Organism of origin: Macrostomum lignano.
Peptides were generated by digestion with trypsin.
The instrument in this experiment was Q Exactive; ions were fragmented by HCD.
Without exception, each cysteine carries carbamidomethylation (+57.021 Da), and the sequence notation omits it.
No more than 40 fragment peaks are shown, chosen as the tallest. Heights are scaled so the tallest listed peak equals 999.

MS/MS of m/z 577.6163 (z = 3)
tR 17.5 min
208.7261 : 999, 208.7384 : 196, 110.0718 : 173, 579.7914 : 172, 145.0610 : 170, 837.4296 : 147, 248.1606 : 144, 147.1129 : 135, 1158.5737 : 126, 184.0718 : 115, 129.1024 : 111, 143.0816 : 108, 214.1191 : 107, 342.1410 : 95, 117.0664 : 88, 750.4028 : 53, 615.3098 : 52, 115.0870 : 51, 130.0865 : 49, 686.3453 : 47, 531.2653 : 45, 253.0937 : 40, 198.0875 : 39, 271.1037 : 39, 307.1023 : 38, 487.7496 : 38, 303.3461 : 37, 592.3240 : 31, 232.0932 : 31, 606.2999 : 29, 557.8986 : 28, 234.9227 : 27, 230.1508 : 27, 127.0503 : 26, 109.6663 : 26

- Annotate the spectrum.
  y1+ (147.1129); y2+ (248.1606); y8+ (750.4028); y9+ (837.4296); y10++ (487.7496); y11++ (531.2653); y12+ (1158.5737); y12++ (579.7914); y13++ (615.3098); y15++ (686.3453); b2+ (145.0610); y1-H2O+ (129.1024); y1-NH3+ (130.0865); y2-H2O+ (230.1508); y13-H2O++ (606.2999); b2-H2O+ (127.0503); b3-H2O+ (184.0718); b4-H2O+ (271.1037); b5-H2O+ (342.1410); a2+ (117.0664); AA-CO internal (115.0870); AA internal (143.0816); AAA internal (214.1191); SGS internal (232.0932); H immonium (110.0718)

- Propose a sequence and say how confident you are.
  GSGSAAAAPSHSSAGSSITK
Chance of being right: 99%

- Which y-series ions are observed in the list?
  y1, y2, y8, y9, y10, y11, y12, y13 and y15.

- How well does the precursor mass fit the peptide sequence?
  The m/z should be 577.6150 in theory, so the error is +2.3 ppm.